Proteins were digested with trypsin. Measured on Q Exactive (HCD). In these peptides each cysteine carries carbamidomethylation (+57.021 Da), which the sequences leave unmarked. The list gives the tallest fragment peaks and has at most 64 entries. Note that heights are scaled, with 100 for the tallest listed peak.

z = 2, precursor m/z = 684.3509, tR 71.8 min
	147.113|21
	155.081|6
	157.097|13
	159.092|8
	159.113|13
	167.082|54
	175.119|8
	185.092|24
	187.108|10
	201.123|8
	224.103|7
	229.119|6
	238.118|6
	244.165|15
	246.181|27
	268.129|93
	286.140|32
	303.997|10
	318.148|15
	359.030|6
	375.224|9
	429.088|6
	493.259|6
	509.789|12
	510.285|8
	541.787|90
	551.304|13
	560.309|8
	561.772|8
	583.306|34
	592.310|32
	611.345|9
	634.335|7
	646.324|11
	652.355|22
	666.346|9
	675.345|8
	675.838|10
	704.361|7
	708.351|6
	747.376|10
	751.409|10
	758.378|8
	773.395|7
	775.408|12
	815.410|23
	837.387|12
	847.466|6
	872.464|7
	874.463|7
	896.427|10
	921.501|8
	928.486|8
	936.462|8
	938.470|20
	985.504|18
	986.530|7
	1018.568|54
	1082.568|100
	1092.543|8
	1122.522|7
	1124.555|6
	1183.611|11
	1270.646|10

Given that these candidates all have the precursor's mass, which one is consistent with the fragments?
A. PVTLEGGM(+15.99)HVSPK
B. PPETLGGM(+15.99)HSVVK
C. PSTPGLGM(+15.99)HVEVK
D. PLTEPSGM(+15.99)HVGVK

The answer is C. The matched b and y ions number 4 for A, 6 for B, 18 for C and 5 for D.

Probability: 0.99
Marked peaks:
* 1082.568 = y10
* 268.129 = b3-H2O
* 541.787 = y10^2
* 167.082 = b2-H2O
* 1018.568 = y10-CH4SO
* 583.306 = y11-H2O^2
* 592.310 = y11^2
* 286.140 = b3
* 246.181 = y2
* 185.092 = b2
* 815.410 = y7
* 652.355 = parent-CH4SO^2
* 147.113 = y1
* 985.504 = y9
* 318.148 = internal LGM(+15.99)
* 157.097 = a2
* 509.789 = y10-CH4SO^2
* 1183.611 = y11
* 1270.646 = y12
* 675.838 = parent-NH3^2
* 751.409 = y7-CH4SO
* 375.224 = y3
* 611.345 = y5
* 201.123 = internal VE-CO
* 675.345 = parent-H2O^2
* 928.486 = y8
* 560.309 = y11-CH4SO^2
* 561.772 = b11^2
* 758.378 = y6
* 1122.522 = b11
* 155.081 = internal PG
* 229.119 = internal VE
* 493.259 = y9^2